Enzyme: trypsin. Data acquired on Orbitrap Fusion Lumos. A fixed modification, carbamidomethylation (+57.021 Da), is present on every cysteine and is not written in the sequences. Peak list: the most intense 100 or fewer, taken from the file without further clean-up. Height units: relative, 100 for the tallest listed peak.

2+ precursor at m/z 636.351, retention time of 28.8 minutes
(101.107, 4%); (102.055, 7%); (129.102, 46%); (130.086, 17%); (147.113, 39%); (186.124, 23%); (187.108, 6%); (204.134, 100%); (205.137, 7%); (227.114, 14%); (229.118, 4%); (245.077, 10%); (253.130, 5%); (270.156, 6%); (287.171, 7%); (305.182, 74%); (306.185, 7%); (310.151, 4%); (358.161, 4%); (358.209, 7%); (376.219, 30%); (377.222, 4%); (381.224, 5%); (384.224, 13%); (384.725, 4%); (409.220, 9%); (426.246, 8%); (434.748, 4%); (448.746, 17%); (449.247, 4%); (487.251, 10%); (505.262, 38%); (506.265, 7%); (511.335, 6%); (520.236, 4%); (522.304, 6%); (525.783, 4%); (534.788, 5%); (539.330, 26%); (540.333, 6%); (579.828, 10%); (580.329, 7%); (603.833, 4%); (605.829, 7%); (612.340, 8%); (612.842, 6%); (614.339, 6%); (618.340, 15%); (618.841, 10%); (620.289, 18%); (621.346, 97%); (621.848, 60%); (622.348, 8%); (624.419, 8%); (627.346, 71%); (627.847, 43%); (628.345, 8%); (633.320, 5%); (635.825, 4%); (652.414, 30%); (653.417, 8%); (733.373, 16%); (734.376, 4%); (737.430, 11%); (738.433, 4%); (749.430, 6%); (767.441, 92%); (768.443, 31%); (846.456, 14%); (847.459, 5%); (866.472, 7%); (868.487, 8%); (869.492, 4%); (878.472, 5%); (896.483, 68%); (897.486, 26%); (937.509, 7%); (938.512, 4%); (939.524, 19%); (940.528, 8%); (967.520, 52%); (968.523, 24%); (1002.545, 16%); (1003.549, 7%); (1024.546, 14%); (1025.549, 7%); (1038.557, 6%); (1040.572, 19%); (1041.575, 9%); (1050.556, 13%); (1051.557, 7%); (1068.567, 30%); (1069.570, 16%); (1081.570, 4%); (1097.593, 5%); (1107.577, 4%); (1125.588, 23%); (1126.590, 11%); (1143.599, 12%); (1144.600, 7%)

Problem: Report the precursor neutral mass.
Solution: Mass (neutral) 1270.687 Da, computed as (m/z − 1.00728) × 2.

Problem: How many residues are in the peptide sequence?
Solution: Its length is 12 residues.

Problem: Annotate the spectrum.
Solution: y2 = 204.134 | b7 = 767.441 | y3 = 305.182 | p-H2O 2+ = 627.346 | b8 = 896.483 | b9 = 967.520 | y1-H2O = 129.102 | p-H2O 2+ 13C = 627.847 | y1 = 147.113 | y5 = 505.262 | b7 13C = 768.443 | y4 = 376.219 | b10 = 1068.567 | b6 = 652.414 | b5 = 539.330 | b8 13C = 897.486 | b9 13C = 968.523 | b11 = 1125.588 | y2-H2O = 186.124 | a9 = 939.524 | a10 = 1040.572 | y6 = 620.289 | b8 2+ = 448.746 | y1-NH3 = 130.086 | y7 = 733.373 | y10 = 1002.545 | b10 13C = 1069.570 | y8 = 846.456 | b7 2+ = 384.224 | b10-H2O = 1050.556 | b11 13C = 1126.590 | y5-H2O = 487.251 | y11 2+ = 579.828 | int(DE) = 245.077 | b4-NH3 = 409.220 | a10 13C = 1041.575 | b6 13C = 653.417 | a8 = 868.487 | a6 = 624.419 | p-H2O 2+ 13C2 = 628.345 | b4 = 426.246 | a9 13C = 940.528 | imm. E = 102.055 | y5 13C = 506.265 | y2 13C = 205.137 | b10-H2O 13C = 1051.557 | y3 13C = 306.185 | y4-H2O = 358.209 | y10 13C = 1003.549 | y11 2+ 13C = 580.329 | y3-H2O = 287.171 | a5 = 511.335 | b7-H2O = 749.430 | b5 13C = 540.333 | b2 = 270.156 | y2-NH3 = 187.108 | b5-NH3 = 522.304 | b2-NH3 = 253.130 | y8 13C = 847.459 | a11 = 1097.593 | b10 2+ = 534.788 | b8-H2O = 878.472 | b7 2+ 13C = 384.725 | b11-H2O = 1107.577 | b10-H2O 2+ = 525.783 | b3-NH3 = 310.151 | y7 13C = 734.376 | int(ID) = 229.118 | b8 2+ 13C = 449.247 | a8 13C = 869.492 | imm. K = 101.107 | int(IDE) = 358.161 | y4 13C = 377.222

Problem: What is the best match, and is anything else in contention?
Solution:
  (+26)-SRGVIIDEATGK | 0.85
  anything else | 0.15

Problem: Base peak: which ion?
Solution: That's y2 at m/z 204.134, in other words the last 2 residues (GK), charge 1+.